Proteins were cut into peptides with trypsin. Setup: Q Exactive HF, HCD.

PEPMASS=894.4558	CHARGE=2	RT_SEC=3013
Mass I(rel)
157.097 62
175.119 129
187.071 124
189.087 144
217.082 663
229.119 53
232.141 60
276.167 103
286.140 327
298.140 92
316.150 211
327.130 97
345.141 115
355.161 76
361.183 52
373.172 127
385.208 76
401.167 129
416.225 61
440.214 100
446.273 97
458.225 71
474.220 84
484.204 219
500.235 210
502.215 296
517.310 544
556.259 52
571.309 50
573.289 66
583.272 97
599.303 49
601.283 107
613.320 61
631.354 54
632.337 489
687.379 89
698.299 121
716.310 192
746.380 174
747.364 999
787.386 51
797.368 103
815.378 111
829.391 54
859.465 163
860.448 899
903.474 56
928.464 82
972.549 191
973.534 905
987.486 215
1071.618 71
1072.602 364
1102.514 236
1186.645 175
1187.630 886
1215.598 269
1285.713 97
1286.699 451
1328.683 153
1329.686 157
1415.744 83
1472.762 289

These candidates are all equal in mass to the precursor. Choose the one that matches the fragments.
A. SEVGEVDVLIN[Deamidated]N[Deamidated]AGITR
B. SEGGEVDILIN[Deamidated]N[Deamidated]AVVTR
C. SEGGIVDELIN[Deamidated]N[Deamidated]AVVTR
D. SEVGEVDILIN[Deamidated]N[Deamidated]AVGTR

SEVGEVDVLIN[Deamidated]N[Deamidated]AGITR (A). Matched b and y ions stand at 21 for A, 3 for B, 3 for C and 14 for D.

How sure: near certain
Fragment assignments:
  175.119 y1
  276.167 y2
  446.273 y4
  517.310 y5
  632.337 y6
  747.364 y7
  860.448 y8
  973.534 y9
  1072.602 y10
  1187.630 y11
  1286.699 y12
  1415.744 y13
  1472.762 y14
  217.082 b2
  316.150 b3
  373.172 b4
  502.215 b5
  601.283 b6
  716.310 b7
  815.378 b8
  928.464 b9
  298.140 b3-18
  355.161 b4-18
  484.204 b5-18
  583.272 b6-18
  698.299 b7-18
  797.368 b8-18
  189.087 a2
  474.220 a5
  573.289 a6
  787.386 a8
  157.097 int VG
  187.071 int GE
  229.119 int EV
  286.140 int EVG
  385.208 int VGEV
  401.167 int GEVD